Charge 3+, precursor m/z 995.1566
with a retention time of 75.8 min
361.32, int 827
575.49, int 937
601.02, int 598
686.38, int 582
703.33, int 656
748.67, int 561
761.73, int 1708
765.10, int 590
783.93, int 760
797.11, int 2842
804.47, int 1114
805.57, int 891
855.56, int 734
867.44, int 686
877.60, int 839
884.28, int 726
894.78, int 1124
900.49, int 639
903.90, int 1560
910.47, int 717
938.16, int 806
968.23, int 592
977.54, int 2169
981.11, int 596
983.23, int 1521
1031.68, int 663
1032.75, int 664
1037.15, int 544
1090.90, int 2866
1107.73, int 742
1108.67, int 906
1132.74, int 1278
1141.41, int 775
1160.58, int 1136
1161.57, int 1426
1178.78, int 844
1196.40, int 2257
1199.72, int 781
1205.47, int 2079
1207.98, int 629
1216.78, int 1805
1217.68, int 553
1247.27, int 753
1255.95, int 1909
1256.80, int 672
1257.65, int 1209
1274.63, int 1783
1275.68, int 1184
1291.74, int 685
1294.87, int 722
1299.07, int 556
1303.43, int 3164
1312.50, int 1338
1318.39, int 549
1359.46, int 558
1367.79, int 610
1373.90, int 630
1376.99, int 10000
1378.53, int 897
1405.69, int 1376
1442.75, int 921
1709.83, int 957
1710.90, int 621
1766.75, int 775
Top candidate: YGLTVEDVETALM[Oxidation]TAVGGENITQTIEGR - good
PTMs: oxidation on M13 | Intensity explained: 55% | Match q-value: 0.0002 | Measured neutral mass: 2982.448 Da
Marked peaks:
m/z 361.32: y3
m/z 575.49: y5
m/z 703.33: y6
m/z 804.47: y7
m/z 1031.68: y9
m/z 1160.58: y10
m/z 1274.63: y12
m/z 1291.74: b12
m/z 1709.83: b16
m/z 855.56: b16^2+
m/z 1766.75: b17
m/z 1090.90: b21^2+
m/z 1205.47: b23^2+
m/z 1255.95: b24^2+
m/z 1312.50: b25^2+
m/z 1376.99: b26^2+
m/z 686.38: y6-NH3
m/z 900.49: y8-NH3
m/z 1199.72: y11-H2O
m/z 1257.65: y12-NH3
m/z 1216.78: y23-H2O^2+
m/z 797.11: b15-H2O^2+
m/z 1303.43: b25-H2O^2+
m/z 1367.79: b26-H2O^2+
m/z 1275.68: y12 iso1
m/z 1710.90: b16 iso1

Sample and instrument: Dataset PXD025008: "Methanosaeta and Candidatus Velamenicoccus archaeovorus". Sample details: run type: fraction series; organism: Methanosaeta and Candidatus Velamenicoccus archaeovorus (enrichment culture); material: cells; medium: methanogenic medium with limonene as carbon source; extract: 10 000 S pellet (10kS cells); fraction: gel slice 01. Peptides were generated by digestion with trypsin. Fragment spectra were generated by CID and measured on LTQ Orbitrap Velos. Fragment m/z values are accurate only to about 0.5.